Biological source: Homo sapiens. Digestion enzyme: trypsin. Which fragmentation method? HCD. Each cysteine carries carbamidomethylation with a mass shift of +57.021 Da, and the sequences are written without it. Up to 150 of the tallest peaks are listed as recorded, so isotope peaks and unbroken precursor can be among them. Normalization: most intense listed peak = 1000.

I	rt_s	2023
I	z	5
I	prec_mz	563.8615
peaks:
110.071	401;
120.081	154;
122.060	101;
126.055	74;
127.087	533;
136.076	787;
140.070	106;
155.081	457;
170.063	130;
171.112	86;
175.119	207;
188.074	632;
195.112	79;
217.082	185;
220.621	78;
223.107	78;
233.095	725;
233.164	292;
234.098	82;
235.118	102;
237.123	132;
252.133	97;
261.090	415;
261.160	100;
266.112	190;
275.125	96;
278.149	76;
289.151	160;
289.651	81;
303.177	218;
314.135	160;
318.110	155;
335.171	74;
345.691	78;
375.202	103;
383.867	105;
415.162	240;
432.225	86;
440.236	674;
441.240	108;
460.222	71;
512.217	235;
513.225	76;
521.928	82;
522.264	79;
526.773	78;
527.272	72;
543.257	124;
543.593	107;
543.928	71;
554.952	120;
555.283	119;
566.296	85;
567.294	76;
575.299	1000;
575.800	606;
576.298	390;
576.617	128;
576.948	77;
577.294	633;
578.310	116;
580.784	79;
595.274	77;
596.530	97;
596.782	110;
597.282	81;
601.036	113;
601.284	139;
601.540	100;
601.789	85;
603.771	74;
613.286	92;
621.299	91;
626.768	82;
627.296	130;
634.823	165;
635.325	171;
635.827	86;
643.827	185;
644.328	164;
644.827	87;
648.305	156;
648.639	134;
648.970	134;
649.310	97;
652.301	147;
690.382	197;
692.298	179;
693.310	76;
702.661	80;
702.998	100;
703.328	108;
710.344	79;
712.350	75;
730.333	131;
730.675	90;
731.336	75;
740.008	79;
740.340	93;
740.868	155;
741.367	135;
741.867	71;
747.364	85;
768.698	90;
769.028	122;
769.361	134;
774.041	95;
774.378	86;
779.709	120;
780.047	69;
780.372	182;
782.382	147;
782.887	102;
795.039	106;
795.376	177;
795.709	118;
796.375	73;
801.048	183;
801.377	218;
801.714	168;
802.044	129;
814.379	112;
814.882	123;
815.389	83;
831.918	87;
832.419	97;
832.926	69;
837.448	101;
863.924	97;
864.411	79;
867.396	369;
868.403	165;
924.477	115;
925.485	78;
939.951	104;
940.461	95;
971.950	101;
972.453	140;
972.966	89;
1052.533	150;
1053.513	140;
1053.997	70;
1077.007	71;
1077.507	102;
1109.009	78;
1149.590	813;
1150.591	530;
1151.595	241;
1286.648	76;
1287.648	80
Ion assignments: 175.12: y1, 303.18: y2, 440.24: y3, 220.62: y3++, 577.29: y4, 289.15: y4++, 690.38: y5, 345.69: y5++, 837.45: y6, 924.48: y7, 1052.53: y9, 526.77: y9++, 1149.59: y10, 575.30: y10++, 383.87: y10+++, 1286.65: y11, 643.83: y11++, 712.35: y12++, 740.87: y13++, 814.38: y14++, 543.26: y14+++, 863.92: y15++, 971.95: y17++, 648.31: y17+++, 702.66: y18+++, 768.70: y20+++, 801.05: y21+++, 261.09: b2, 318.11: b3, 415.16: b4, 512.22: b5, 566.30: y10-H2O++, 634.82: y11-H2O++, 782.38: y14-CH4SO++, 831.92: y15-CH4SO++, 939.95: y17-CH4SO++, 692.30: b7-H2O, 233.10: a2, 127.09: internal GP-CO, 155.08: internal GP, 195.11: internal PP, 217.08: internal SE, 233.16: internal FL-CO, 235.12: internal HP, 252.13: internal GPP, 261.16: internal FL, 275.13: internal HH, 460.22: internal PGASF, 110.07: immonium H, 120.08: immonium F, 136.08: immonium Y, 234.10: a2 isotope, 289.65: y4++ isotope, 441.24: y3 isotope, 513.23: b5 isotope, 527.27: y9++ isotope, 543.59: y14+++ isotope, 543.93: y14+++ 2nd isotope, 575.80: y10++ isotope, 576.30: y10++ 2nd isotope, 635.33: y11-H2O++ isotope, 635.83: y11-H2O++ 2nd isotope, 644.33: y11++ isotope, 644.83: y11++ 2nd isotope, 648.64: y17+++ isotope, 648.97: y17+++ 2nd isotope, 649.31: y17+++ 3rd isotope, 703.00: y18+++ isotope, 703.33: y18+++ 2nd isotope, 741.37: y13++ isotope, 741.87: y13++ 2nd isotope, 769.03: y20+++ isotope, 769.36: y20+++ 2nd isotope, 782.89: y14-CH4SO++ isotope, 801.38: y21+++ isotope, 801.71: y21+++ 2nd isotope, 802.04: y21+++ 3rd isotope, 814.88: y14++ isotope, 815.39: y14++ 2nd isotope, 832.42: y15-CH4SO++ isotope, 832.93: y15-CH4SO++ 2nd isotope, 925.49: y7 isotope, 940.46: y17-CH4SO++ isotope, 972.45: y17++ isotope, 1150.59: y10 isotope, 1151.60: y10 2nd isotope, 1287.65: y11 isotope
Proposed sequence: MEGPPPTYSEVM[Oxidation]GHHPGASFLHHQR 99%
Mods: oxidation on M12
Molecular formula: C123H179N37O36S2
Intensity explained: 70%
Protein: Low-density lipoprotein receptor class A domain-containing protein 4 (LDLRAD4, O15165)
Residues: 248-272
Precursor neutral mass: 2814.271 Da
Order not fixed by the main ion series: M1-E2, P6-T7, S9-E10, G17-A18